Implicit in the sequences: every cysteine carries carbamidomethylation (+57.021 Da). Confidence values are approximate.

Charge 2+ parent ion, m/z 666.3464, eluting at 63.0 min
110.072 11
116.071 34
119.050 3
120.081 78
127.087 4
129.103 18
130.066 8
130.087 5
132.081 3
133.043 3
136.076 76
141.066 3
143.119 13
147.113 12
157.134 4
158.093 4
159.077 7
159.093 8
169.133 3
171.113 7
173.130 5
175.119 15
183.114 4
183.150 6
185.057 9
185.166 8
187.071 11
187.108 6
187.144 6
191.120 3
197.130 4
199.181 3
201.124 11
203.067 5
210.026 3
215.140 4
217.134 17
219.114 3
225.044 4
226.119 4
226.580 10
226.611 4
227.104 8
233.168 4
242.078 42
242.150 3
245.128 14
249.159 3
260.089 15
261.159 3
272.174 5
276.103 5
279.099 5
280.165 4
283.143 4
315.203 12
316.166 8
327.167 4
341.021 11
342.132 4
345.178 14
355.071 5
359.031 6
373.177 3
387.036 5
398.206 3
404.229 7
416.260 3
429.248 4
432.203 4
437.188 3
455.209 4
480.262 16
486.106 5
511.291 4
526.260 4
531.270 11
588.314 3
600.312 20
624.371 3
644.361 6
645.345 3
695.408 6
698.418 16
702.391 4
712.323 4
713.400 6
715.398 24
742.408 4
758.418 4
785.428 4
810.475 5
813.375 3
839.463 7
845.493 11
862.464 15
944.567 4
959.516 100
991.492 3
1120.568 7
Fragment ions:
959.516 y8
120.081 immonium F
242.078 b3-H2O
715.398 y6
600.312 y11-NH3^2
480.262 y8^2
862.464 y7
260.089 b3
345.178 a4
531.270 y4
185.057 b2-H2O
316.166 internal PFA
644.361 y5
203.067 b2
276.103 y2
432.203 y3
373.177 b4
133.043 immonium C(cam)
Best candidate: DSGIPFAIVRPC (99%)
Modified residues: only the fixed ones
Formula: C59H94N16O17S
Calculated monoisotopic mass: 1330.6704 Da
Mass error: +5.9 ppm
Explained intensity: 39%
Measured neutral mass: 1330.678 Da
Order taken from the database: D1-S2, P11-C12

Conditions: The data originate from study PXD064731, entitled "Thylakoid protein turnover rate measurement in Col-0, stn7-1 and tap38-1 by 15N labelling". The sample derives from Arabidopsis thaliana. The study asks how state transitions affect thylakoid protein turnover in Arabidopsis. In vivo 15N labelling was used to measure turnover rates in wild type Col-0 and in stn7-1 and tap38-1 knockout mutants, which are locked in State I and State II respectively. Only two wild-type runs, at labelling time points T0 and T1, are present here. Proteolysis: trypsin. For these measurements the instrument was Orbitrap Exploris 240 and fragmentation was done by HCD.